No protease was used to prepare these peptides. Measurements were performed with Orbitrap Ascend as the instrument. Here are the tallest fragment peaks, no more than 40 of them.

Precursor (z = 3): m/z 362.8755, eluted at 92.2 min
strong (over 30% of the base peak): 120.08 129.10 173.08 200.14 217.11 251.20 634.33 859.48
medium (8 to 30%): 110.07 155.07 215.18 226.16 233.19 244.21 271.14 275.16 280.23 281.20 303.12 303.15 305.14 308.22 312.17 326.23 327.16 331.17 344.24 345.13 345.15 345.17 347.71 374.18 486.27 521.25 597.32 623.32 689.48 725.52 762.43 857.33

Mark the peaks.
303.15 -> y2 +HF | 374.18 -> y3 +A | 521.25 -> y4 +F | 634.33 -> y5 +L | 762.43 -> y6 +K | 859.48 -> y7 +P | 200.14 -> a2 | 110.07 -> imm H | 120.08 -> imm F

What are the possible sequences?
NLPKLFAHF (0.99)

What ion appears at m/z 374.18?
The ion at m/z 374.18 is y3, corresponding to the last 3 residues (AHF), charge 1+.